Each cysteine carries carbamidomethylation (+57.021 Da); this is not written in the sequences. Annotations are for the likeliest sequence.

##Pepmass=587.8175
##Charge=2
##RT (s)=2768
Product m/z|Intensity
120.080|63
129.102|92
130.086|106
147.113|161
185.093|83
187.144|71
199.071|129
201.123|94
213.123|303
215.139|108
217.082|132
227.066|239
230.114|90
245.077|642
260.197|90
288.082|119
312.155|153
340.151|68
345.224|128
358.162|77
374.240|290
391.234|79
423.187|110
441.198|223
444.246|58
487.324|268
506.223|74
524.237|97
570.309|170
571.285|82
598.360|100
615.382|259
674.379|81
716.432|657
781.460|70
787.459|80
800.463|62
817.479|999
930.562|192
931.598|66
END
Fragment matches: y1 at 147.113; y2 at 260.197; y3 at 374.240; y4 at 487.324; y5 at 615.382; y6 at 716.432; y7 at 817.479; y8 at 930.562; b2 at 245.077; b3 at 358.162; y1-18 at 129.102; y1-17 at 130.086; y5-17 at 598.360; b2-18 at 227.066; b3-18 at 340.151; b4-18 at 441.198; a2 at 217.082; int. IT-28 at 187.144; int. IT at 215.139; int. TQ at 230.114; int. ITTQ at 444.246
Interpretation: EDITTQINLK
Assignment confidence: fairly high
Theoretical neutral mass: 1173.6241 Da
Explained intensity: 71%
Bond coverage: 8 of 9
Observed mass: 1173.620 Da
Residues the ladder does not order: E1-D2

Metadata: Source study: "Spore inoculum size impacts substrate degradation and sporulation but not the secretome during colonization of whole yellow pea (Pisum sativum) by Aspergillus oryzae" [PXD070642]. Species listed for the study: Lathyrus oleraceus and Aspergillus oryzae RIB40. The sample: material: aqueous extract of colonized pea; time: 7 days; medium: whole yellow pea (solid-state fermentation). For digestion, trypsin was used. What were the spectra measured on? Orbitrap Exploris 480.